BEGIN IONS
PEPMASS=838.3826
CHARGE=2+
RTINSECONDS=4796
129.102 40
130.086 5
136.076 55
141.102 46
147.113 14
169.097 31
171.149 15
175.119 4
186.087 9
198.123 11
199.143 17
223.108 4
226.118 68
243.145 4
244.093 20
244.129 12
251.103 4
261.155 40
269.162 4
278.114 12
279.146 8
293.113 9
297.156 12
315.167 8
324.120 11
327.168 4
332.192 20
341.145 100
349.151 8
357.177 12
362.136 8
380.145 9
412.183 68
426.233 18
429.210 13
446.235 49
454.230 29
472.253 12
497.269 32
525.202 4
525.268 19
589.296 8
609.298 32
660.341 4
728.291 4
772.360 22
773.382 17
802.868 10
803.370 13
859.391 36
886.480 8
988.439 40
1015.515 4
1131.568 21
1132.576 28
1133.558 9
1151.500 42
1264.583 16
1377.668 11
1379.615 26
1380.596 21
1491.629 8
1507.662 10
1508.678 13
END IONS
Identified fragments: 129.102 -> y1-H2O+; 130.086 -> y1-NH3+; 136.076 -> immonium Y; 141.102 -> a2+; 147.113 -> y1+; 169.097 -> b2+; 186.087 -> NA internal; 198.123 -> PQ-CO internal; 223.108 -> SY-CO internal; 226.118 -> PQ internal; 243.145 -> y2-H2O+; 244.093 -> QD internal; 244.129 -> y2-NH3+; 251.103 -> SY internal; 261.155 -> y2+; 269.162 -> a3+; 278.114 -> YN internal; 279.146 -> b3-H2O+; 293.113 -> YE internal; 297.156 -> b3+; 315.167 -> y3-NH3+; 332.192 -> y3+; 341.145 -> PQD internal; 349.151 -> YNA internal; 357.177 -> QDL internal; 362.136 -> YES-H2O internal; 380.145 -> YES internal; 412.183 -> b4+; 429.210 -> y4-NH3+; 446.235 -> y4+; 454.230 -> PQDL internal; 497.269 -> a5+; 525.268 -> b5+; 609.298 -> y5+; 772.360 -> y6+; 802.868 -> y13++; 803.370 -> y13++ isotope; 859.391 -> y7+; 988.439 -> y8+; 1151.500 -> y9+; 1264.583 -> y10+; 1379.615 -> y11+; 1507.662 -> y12+; 1508.678 -> y12+ isotope
Proposed peptides:
* APQDLYESYYNANK - near certain
Monoisotopic mass: 1674.7526 Da
Explained intensity: 82%
Cleavages seen: 13 of 13
Observed mass: 1674.751 Da
Residues whose order the peaks leave open: none

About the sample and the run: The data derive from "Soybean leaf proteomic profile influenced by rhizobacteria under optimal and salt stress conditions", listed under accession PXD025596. The sample was taken from Glycine max. Soybean seeds were inoculated with the rhizobacteria Rhizobium sp. SL42, Hydrogenophaga sp. SL48, or both, with or without Bradyrhizobium japonicum, and grown under optimal or 150 mM NaCl conditions. Leaf proteomes were compared between inoculated and control plants to study growth promotion and salt stress responses. Experimental condition: material: leaf; setting: growth chamber, vermiculite; time: 28 days after planting. Peptides were generated by digestion with trypsin. The instrument was Q Exactive HF.